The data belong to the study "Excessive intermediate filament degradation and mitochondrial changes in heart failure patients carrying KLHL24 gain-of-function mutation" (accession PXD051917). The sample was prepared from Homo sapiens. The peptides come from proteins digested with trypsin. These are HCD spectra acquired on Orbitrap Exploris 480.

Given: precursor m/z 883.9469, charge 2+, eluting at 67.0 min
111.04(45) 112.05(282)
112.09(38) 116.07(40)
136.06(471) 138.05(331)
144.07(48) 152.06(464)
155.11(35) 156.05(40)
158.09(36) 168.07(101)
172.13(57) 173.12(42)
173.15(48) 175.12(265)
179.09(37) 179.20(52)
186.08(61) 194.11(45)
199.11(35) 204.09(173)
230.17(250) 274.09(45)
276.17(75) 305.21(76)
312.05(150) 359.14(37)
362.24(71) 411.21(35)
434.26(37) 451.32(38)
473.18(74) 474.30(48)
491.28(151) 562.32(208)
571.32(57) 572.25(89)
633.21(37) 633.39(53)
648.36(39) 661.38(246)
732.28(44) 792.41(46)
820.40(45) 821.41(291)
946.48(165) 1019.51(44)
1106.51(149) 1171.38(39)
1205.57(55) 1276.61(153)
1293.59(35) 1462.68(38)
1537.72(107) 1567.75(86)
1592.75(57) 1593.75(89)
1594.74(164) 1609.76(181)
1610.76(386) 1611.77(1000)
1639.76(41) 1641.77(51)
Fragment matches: 175.12: y1, 276.17: y2, 474.30: y4, 946.48: y8, 1106.51: y9, 1205.57: y10, 1276.61: y11, 362.24: b1, 491.28: b2, 562.32: b3, 661.38: b4, 821.41: b5, 1019.51: b7, 1293.59: b9, 158.09: y1-NH3, 571.32: y5-NH3, 633.39: a4, 359.14: internal C[Carbamidomethyl]PT, 473.18: internal PTC[Carbamidomethyl]N, 572.25: internal PTC[Carbamidomethyl]NV, 112.09: R-NH3 immonium, 305.21: cleaved tag
Likeliest peptide: [TMTpro]-GEAVC[Carbamidomethyl]PTC[Carbamidomethyl]NVVTR (high, 99%)
Molecular formula: C66[13C]7H124N20[15N]2O24S2
Monoisotopic mass: 1765.8776 Da
Precursor mass error: +0.9 ppm
Share of listed intensity explained: 31%
Backbone bonds with an ion: 9 of 12
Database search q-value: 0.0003
Taxon: Homo sapiens
Observed mass: 1765.879 Da
Order not shown by the fragments: P6-T7, C8-N9